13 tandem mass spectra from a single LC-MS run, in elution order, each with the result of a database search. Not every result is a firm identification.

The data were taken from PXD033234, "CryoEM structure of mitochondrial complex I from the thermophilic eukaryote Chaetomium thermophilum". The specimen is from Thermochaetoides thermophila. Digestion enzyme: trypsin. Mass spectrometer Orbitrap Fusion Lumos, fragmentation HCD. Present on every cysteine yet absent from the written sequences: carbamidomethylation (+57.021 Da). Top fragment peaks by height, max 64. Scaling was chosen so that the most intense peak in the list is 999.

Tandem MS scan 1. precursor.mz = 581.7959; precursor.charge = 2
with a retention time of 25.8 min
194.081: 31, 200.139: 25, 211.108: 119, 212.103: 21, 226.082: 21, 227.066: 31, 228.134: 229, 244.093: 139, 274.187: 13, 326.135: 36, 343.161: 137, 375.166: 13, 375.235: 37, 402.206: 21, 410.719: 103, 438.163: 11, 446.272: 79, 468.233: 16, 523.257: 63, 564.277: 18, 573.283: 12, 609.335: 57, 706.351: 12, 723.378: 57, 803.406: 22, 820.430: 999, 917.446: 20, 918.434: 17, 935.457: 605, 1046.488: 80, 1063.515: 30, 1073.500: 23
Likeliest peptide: VQDPNYATVR
Confidence in the match: near certain
Close rivals: n/a
Specificity: one end was not made by the enzyme
Fragment matches:
200.139: a2
211.108: b2-NH3
212.103: int. PN
228.134: b2
244.093: int. QD
274.187: y2
326.135: b3-NH3
343.161: b3
375.166: int. PNY
375.235: y3
402.206: y7-NH3^2
410.719: y7^2
446.272: y4
468.233: y8^2
523.257: y9-H2O^2
573.283: precursor-NH3^2
609.335: y5
706.351: y6-NH3
723.378: y6
803.406: y7-NH3
820.430: y7
917.446: y8-H2O
918.434: y8-NH3
935.457: y8
1046.488: y9-NH3
1063.515: y9

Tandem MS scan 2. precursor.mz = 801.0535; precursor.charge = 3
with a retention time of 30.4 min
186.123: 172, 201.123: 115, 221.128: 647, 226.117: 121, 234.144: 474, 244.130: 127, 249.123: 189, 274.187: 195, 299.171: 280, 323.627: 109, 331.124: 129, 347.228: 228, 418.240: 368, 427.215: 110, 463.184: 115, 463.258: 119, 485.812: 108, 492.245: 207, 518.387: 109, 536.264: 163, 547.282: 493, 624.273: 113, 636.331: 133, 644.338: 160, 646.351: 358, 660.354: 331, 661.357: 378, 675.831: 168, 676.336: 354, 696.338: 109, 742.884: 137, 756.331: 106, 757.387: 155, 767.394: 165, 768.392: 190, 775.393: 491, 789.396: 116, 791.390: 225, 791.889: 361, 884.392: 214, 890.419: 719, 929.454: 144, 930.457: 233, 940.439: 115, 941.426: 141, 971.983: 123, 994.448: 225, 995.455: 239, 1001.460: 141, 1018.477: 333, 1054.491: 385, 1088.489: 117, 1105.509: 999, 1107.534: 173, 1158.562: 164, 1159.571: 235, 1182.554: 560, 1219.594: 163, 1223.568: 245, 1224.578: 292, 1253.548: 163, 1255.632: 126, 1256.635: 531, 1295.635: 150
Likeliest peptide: LGQPYHATGEQISQDEVETAAR via the M+1 peak
Confidence in the match: near certain
Close rivals: n/a
Fragment matches:
226.117: int. TAA-H2O
244.130: int. TAA
299.171: b3
331.124: int. SQD
418.240: y4
547.282: y5
646.351: y6
696.338: b6
757.387: y7-H2O
775.393: y7
890.419: y8
994.448: y18-NH3^2
1001.460: y9-NH3
1018.477: y9
1054.491: b10
1088.489: y10-NH3
1105.509: y10
1182.554: b11
1295.635: b12

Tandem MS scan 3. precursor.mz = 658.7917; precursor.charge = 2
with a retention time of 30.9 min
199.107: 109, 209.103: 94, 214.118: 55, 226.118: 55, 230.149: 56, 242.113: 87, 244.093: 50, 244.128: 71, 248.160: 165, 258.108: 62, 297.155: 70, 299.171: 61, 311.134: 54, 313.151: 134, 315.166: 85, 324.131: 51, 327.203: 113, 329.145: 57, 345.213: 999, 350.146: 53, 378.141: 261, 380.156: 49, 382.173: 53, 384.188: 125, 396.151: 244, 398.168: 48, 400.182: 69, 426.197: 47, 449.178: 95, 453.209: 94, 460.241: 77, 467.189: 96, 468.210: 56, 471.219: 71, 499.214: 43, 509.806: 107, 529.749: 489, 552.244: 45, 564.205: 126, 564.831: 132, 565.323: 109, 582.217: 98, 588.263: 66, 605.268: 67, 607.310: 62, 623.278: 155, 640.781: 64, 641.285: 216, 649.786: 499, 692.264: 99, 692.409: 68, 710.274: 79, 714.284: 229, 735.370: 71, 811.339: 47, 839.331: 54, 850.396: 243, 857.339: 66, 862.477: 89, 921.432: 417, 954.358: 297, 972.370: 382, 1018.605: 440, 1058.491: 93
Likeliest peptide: EEHADQFDPTK
Confidence in the match: near certain
Close rivals: n/a
Specificity: one end was not made by the enzyme
Fragment matches:
199.107: int. PT
209.103: int. HA
230.149: y2-H2O
244.093: int. DQ
248.160: y2
324.131: int. HAD
327.203: y3-H2O
345.213: y3
378.141: b3-H2O
396.151: b3
449.178: b4-H2O
460.241: y4
467.189: b4
529.749: y9^2
564.205: b5-H2O
582.217: b5
607.310: y5
649.786: precursor-H2O^2
692.264: b6-H2O
710.274: b6
735.370: y6
839.331: b7-H2O
850.396: y7
857.339: b7
921.432: y8
954.358: b8-H2O
972.370: b8
1058.491: y9

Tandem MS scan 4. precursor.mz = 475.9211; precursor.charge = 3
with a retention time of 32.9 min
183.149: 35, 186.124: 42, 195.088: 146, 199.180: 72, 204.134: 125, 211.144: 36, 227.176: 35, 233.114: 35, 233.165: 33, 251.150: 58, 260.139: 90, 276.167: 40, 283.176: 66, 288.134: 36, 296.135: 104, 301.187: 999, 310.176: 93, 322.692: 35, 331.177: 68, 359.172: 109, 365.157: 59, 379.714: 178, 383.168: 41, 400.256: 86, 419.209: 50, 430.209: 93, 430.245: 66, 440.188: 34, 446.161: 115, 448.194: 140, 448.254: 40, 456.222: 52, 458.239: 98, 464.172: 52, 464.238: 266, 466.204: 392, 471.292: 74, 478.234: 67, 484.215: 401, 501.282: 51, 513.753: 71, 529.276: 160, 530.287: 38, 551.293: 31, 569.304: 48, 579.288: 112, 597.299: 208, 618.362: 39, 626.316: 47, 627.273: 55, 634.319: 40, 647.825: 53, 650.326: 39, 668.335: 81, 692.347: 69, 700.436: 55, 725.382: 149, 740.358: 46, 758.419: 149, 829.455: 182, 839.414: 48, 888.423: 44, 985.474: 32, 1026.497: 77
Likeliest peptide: HGTSTLAGT(-18.01)FAVPGK
Confidence in the match: very likely
Close rivals: n/a
Fragment matches:
186.124: y2-H2O
195.088: b2
204.134: y2
283.176: y3-H2O
288.134: int. GT(-18.01)F
296.135: b3
301.187: y3
359.172: int. AGT(-18.01)F
365.157: b4-H2O
379.714: y8^2
383.168: b4
400.256: y4
456.222: a5
466.204: b5-H2O
471.292: y5
478.234: b10^2
484.215: b5
513.753: b11^2
569.304: a6
579.288: b6-H2O
597.299: b6
618.362: y6
650.326: b7-H2O
668.335: b7
758.419: y8
829.455: y9
1026.497: b11

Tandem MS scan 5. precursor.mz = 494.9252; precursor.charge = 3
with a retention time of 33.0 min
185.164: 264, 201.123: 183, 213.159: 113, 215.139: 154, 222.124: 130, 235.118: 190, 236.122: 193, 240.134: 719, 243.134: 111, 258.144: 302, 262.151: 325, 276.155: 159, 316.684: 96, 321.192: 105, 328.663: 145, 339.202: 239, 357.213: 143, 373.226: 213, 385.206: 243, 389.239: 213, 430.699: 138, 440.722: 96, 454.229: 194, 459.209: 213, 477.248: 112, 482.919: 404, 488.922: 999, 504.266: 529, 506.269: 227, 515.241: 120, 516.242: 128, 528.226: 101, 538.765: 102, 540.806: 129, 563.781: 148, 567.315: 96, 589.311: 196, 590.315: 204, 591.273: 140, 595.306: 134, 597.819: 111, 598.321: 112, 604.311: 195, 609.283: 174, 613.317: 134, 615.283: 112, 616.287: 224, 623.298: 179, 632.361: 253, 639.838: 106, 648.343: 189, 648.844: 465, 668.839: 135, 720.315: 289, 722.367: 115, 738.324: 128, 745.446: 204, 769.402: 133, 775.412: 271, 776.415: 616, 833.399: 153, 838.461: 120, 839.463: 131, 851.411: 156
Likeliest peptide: EKVDLELKDLEK with an aluminium ion in place of three protons (+23.958 Da); the site is not settled
Confidence in the match: very likely
Close rivals: n/a
Fragment matches:
215.139: int. LE-CO
240.134: b2-H2O
243.134: int. LE
258.144: b2
276.155: y2
316.684: y5^2
339.202: b3-H2O
357.213: b3
373.226: y6^2
389.239: y3
440.722: y7-H2O^2
454.229: b4-H2O
488.922: precursor-H2O^3
504.266: y4
506.269: y8^2
538.765: b9-H2O^2
563.781: y9^2
567.315: b5-H2O
595.306: b10-H2O^2
604.311: b10^2
613.317: y10^2
632.361: y5
668.839: b11^2
720.315: b6-H2O
738.324: b6
745.446: y6
833.399: b7-H2O
851.411: b7

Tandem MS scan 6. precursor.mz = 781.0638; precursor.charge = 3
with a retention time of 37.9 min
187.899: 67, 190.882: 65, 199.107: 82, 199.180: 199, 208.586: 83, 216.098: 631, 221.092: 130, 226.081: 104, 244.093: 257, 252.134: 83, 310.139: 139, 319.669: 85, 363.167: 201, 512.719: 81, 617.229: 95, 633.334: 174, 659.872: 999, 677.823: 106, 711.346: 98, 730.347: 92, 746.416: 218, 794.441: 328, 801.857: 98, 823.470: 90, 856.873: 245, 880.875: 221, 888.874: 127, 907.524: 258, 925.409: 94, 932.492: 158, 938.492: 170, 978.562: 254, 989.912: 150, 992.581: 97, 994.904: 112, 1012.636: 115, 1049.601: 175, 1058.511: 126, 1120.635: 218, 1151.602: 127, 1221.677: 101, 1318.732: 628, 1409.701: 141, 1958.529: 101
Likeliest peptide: ILPRLN(+0.98)DDVNEEWINDKTR
Confidence in the match: likely
Close rivals: n/a
Fragment matches:
199.180: a2
633.334: y5
746.416: y6
823.470: b7
932.492: y7
938.492: b8
1151.602: b10
1409.701: b12

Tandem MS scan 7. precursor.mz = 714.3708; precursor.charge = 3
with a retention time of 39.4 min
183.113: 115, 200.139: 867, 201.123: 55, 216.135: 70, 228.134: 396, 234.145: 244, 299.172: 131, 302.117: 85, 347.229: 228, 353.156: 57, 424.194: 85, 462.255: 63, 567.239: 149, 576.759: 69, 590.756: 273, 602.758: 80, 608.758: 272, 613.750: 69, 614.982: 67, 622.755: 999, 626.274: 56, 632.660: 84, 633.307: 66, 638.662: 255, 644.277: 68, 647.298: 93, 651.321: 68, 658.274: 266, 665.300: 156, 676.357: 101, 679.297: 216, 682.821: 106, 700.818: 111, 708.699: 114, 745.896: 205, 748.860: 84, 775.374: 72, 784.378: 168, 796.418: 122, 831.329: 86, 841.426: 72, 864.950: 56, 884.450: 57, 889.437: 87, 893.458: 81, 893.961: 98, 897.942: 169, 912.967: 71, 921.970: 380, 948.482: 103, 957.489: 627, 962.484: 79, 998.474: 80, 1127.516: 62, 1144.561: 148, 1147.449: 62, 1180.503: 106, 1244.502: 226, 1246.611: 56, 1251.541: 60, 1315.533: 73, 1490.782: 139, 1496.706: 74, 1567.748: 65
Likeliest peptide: NLAGGHTPFERDIATVDLSK
Confidence in the match: very likely
Close rivals: n/a
Specificity: one end was not made by the enzyme
Fragment matches:
183.113: int. TV-H2O
200.139: a2
201.123: int. TV
216.135: y2-H2O
228.134: b2
234.145: y2
299.172: b3
347.229: y3
353.156: int. GGHT
462.255: y4
614.982: y17^3
633.307: b7-H2O
638.662: y18^3
651.321: b7
676.357: y19^3
708.699: precursor-NH3^3
745.896: y13^2
796.418: y14^2
864.950: y15^2
884.450: y16-H2O^2
889.437: b17-NH3^2
893.458: y16^2
893.961: y16^2+i
897.942: b17^2
912.967: y17-H2O^2
921.970: y17^2
948.482: y18-H2O^2
957.489: y18^2
1490.782: y13

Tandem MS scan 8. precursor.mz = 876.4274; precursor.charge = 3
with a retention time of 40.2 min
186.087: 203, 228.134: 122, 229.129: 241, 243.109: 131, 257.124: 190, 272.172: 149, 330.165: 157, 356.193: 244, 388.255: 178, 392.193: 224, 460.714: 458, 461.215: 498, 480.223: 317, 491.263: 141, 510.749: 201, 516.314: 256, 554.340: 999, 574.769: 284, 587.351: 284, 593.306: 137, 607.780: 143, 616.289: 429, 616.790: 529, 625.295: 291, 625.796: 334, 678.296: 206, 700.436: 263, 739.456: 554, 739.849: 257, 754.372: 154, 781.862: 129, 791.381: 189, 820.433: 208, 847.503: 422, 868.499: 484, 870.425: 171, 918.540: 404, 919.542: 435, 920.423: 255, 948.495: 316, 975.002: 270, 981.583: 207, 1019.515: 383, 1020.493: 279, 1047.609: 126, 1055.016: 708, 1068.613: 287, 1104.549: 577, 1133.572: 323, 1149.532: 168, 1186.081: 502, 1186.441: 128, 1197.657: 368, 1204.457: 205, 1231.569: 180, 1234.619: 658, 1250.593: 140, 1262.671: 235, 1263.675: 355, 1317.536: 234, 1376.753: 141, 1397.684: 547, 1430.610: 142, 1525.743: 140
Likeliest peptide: GAGAYVCGEETSLIESLEGKPGKPR + a sodium ion in place of a proton (+21.982 Da) (site open)
Confidence in the match: very likely
Close rivals: n/a
Fragment matches:
186.087: b3
229.129: a4
257.124: b4
272.172: y2
330.165: int. IES
554.340: y5
739.456: y7
868.499: y8
870.425: precursor-H2O^3
975.002: y18^2
981.583: y9
1055.016: y19^2
1068.613: y10
1104.549: y20^2
1186.081: y21^2
1186.441: b12-H2O
1197.657: y11
1204.457: b12
1317.536: b13
1430.610: b14

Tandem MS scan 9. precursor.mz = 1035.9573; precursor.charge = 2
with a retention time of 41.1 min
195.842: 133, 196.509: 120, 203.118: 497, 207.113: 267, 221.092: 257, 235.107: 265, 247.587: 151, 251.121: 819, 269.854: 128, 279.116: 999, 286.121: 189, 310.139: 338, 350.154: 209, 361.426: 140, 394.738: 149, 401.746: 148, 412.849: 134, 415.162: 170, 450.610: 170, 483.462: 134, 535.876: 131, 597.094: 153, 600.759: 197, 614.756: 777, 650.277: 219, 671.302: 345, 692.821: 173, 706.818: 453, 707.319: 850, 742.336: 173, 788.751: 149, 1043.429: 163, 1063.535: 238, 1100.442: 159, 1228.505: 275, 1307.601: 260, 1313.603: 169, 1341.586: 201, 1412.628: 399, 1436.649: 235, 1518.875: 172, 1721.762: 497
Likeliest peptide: FMAPGMEEDRPMGQIAYGA
Confidence in the match: very likely
Close rivals: n/a
Specificity: one end was not made by the enzyme
Fragment matches:
251.121: a2
279.116: b2
286.121: int. PGM
310.139: y3
350.154: b3
415.162: int. PGME
1063.535: y10
1307.601: y12
1436.649: y13
1721.762: y16

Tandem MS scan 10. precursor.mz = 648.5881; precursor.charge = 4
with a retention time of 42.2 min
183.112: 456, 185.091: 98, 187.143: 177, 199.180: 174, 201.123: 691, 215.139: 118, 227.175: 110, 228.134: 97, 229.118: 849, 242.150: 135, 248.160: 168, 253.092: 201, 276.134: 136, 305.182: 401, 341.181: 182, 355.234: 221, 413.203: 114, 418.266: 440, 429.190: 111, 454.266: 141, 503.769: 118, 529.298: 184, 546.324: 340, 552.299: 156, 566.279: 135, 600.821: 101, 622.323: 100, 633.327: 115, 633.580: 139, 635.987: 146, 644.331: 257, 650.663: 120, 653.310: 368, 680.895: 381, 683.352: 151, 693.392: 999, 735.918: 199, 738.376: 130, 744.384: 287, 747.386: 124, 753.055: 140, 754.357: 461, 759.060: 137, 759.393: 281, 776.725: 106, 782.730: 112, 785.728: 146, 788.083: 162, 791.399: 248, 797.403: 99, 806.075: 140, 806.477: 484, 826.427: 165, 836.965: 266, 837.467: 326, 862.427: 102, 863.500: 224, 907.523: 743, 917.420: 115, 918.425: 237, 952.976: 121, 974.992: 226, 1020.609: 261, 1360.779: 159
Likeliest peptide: LDTTLVHDPSQPDKLTLFQLGTK with an aluminium ion in place of three protons (+23.958 Da); the site is not settled
Confidence in the match: very likely
Close rivals: n/a
Fragment matches:
185.091: int. PS
187.143: int. TL-CO
201.123: a2
215.139: int. TL
229.118: b2
242.150: int. QL
248.160: y2
276.134: int. FQ
305.182: y3
341.181: int. PDK
413.203: b4-H2O
418.266: y4
454.266: y8^2
529.298: y5-NH3
546.324: y5
644.331: precursor-NH3^4
680.895: y12^2
683.352: y18^3
693.392: y6
735.918: y13-H2O^2
806.477: y7
836.965: y15^2
837.467: y15^2+i
907.523: y8
974.992: y17^2
1020.609: y9
1360.779: y12

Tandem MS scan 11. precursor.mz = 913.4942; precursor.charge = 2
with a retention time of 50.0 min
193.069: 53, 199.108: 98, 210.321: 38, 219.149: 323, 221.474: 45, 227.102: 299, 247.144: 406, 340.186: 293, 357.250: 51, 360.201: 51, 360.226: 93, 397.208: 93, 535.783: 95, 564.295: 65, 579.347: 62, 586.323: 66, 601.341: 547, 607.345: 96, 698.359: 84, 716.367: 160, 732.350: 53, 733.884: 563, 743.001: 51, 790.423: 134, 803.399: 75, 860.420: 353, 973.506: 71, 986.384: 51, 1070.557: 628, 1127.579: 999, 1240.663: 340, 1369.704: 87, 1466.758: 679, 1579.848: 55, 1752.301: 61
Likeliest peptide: FVLPELGPIGSN(+0.98)GLANAR
Confidence in the match: near certain
Close rivals: n/a
Fragment matches:
199.108: int. PE-CO
219.149: a2
227.102: int. PE
247.144: b2
340.186: int. LPE
360.201: y3
360.226: b3
397.208: int. PELG
535.783: y11^2
564.295: y12^2
586.323: b5
601.341: y6
607.345: int. PELGPI
716.367: y7
733.884: y15^2
790.423: y16^2
803.399: y8
860.420: y9
973.506: y10
1070.557: y11
1127.579: y12
1240.663: y13
1369.704: y14
1466.758: y15
1579.848: y16

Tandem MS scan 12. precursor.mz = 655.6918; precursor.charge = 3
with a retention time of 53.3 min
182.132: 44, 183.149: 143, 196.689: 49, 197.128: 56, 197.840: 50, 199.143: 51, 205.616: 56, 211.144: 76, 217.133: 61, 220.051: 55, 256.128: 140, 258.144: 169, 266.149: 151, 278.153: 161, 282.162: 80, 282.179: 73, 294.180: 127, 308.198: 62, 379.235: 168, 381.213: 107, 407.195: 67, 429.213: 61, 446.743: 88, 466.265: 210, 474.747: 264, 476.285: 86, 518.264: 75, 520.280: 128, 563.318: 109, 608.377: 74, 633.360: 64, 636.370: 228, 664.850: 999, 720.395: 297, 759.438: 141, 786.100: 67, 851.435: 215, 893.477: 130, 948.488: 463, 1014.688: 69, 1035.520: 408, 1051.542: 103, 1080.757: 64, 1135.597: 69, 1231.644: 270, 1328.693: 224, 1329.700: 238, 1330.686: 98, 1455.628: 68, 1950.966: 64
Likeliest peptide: AVSPAPLPPVSPMSLLEMK via the M+1 peak
Confidence in the match: near certain
Close rivals: n/a
Fragment matches:
183.149: int. PL-CO
197.128: int. PV
211.144: int. PL
256.128: int. SPA
258.144: b3
266.149: int. PAP
278.153: y2
282.179: int. APL
294.180: int. PPV
308.198: int. PLP
379.235: int. PAPL
381.213: int. PPVS
407.195: y3
429.213: int. PMSL
474.747: y8^2
476.285: int. PAPLP
518.264: y9^2
520.280: y4
608.377: a7
633.360: y5
636.370: b7
664.850: y12^2
720.395: y6
851.435: y7
948.488: y8
1035.520: y9
1231.644: y11
1328.693: y12
1329.700: y12+i

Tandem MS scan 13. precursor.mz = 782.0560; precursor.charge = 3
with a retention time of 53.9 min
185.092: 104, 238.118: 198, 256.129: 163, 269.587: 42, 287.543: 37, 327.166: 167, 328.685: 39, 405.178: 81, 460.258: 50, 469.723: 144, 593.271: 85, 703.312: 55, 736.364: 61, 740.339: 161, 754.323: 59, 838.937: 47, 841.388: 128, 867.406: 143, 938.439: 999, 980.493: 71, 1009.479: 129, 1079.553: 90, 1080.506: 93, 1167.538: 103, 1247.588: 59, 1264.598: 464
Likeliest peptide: LAFQEFMIVPSAAPTFSEAMR via the M+1 peak
Confidence in the match: near certain
Close rivals: n/a
Fragment matches:
185.092: int. PS
238.118: int. PSA-H2O
256.129: int. PSA
327.166: int. PSAA
405.178: int. FQE
460.258: b4
469.723: y8^2
593.271: y5
736.364: b6
740.339: y6
841.388: y7
867.406: b7
938.439: y8
980.493: b8
1009.479: y9
1079.553: b9
1080.506: y10
1167.538: y11
1264.598: y12